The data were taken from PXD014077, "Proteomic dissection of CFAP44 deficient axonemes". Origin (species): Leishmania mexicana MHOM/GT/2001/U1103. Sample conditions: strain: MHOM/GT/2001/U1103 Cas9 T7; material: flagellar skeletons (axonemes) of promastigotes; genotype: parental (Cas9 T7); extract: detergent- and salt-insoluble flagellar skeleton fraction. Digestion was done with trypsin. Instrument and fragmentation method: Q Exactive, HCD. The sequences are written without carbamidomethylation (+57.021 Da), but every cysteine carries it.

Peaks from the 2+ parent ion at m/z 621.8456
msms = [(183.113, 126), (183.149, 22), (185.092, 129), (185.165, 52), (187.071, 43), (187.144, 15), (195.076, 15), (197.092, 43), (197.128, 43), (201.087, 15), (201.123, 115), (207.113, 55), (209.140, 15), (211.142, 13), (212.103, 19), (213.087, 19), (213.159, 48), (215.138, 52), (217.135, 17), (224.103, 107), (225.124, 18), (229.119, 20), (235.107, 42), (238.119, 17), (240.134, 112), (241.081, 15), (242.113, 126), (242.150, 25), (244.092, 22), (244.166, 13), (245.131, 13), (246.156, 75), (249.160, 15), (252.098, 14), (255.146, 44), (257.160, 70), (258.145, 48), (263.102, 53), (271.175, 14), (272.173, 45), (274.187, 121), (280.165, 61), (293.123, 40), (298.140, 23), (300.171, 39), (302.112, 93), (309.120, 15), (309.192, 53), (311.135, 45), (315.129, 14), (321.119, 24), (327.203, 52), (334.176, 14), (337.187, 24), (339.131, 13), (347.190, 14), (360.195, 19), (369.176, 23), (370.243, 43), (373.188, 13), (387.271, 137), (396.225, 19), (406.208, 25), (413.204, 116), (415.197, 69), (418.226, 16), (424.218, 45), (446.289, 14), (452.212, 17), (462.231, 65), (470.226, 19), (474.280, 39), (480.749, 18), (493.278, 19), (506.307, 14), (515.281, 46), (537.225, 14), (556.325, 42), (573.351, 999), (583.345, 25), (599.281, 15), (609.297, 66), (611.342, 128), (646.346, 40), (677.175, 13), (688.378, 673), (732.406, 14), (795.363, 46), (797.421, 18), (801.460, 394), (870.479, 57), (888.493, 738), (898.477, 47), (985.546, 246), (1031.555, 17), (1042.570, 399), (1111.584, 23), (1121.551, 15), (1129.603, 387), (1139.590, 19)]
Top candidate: LSGPSLDWLVR - 99%
Modifications: none | Molecular formula: C57H91N15O16 | Monoisotopic mass: 1241.6768 Da | Precursor mass error: -0.1 ppm | Backbone bonds with an ion: 9 of 10 | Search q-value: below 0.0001 | Taxon: Leishmania mexicana | Precursor neutral mass: 1241.677 Da
Fragment annotation:
m/z 573.351: y(4)
m/z 888.493: y(7)
m/z 688.378: y(5)
m/z 1042.570: y(9)
m/z 801.460: y(6)
m/z 1129.603: y(10)
m/z 985.546: y(8)
m/z 387.271: y(3)
m/z 185.092: PS internal
m/z 242.113: SGP internal
m/z 183.113: b(2)-H2O
m/z 274.187: y(2)
m/z 413.204: PSLD internal
m/z 201.123: b(2)
m/z 240.134: b(3)-H2O
m/z 224.103: SGP-H2O internal
m/z 302.112: DW internal
m/z 257.160: y(2)-NH3
m/z 415.197: LDW internal
m/z 870.479: y(7)-H2O
m/z 185.165: LV-CO internal
m/z 213.159: LV internal
m/z 258.145: b(3)
m/z 424.218: b(5)-H2O
m/z 370.243: y(3)-NH3
m/z 556.325: y(4)-NH3
m/z 300.171: WL internal
m/z 337.187: b(4)-H2O
m/z 1111.584: y(10)-H2O
m/z 229.119: LD internal
m/z 493.278: y(8)²⁺
m/z 599.281: PSLDW internal